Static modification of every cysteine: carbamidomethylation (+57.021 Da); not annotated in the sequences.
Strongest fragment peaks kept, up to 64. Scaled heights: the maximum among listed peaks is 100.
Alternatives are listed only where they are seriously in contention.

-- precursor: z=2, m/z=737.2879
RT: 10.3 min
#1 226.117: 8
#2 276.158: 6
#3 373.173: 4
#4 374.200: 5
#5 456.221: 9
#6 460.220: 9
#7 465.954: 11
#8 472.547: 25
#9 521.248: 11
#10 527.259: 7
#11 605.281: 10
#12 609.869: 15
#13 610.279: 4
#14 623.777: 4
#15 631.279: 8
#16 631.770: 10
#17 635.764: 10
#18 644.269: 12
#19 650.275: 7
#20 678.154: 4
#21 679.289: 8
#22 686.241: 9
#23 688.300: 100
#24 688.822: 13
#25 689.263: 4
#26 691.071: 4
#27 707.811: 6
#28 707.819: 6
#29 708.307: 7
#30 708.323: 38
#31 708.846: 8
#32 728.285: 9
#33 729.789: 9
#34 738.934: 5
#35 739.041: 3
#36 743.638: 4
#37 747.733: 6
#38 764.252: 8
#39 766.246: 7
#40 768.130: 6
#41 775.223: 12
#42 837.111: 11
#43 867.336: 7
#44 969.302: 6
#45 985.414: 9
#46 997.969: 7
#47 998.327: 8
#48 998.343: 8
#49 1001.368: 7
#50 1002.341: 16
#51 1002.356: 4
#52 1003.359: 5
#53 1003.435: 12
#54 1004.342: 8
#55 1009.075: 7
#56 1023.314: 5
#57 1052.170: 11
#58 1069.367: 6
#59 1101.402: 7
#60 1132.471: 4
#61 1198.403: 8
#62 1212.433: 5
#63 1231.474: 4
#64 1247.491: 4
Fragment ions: 276.16 is y(2), 605.28 is y(5), 1002.34 is y(8), 1101.40 is y(9), 373.17 is b(3), 998.33 is b(8), 1069.37 is b(9), 1198.40 is b(10), 1003.44 is y(9)-98, 1132.47 is y(10)-98, 1212.43 is y(10)-18, 226.12 is b(2)-18, 688.30 is prec-98^2, 728.29 is prec-18^2
Possible sequences:
1. DKEVS(+79.97)DDEAEEK | very high, 99%
Modified residues: phosphorylation on S5 | Elemental formula: C55H89N14O31P | Calculated mass: 1472.5556 Da | Matched intensity: 33% | Bonds covered: 6 of 11 | Protein: Heat shock protein HSP 90-alpha (HSP90AA1, P07900) | Location: 227-238 | Organism: Homo sapiens

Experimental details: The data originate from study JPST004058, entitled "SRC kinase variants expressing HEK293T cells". Sample origin: Homo sapiens. Sample conditions: strain: HEK293T; material: cell lysate; extract: TiO2 phosphopeptide enrichment. The proteins had been digested by trypsin.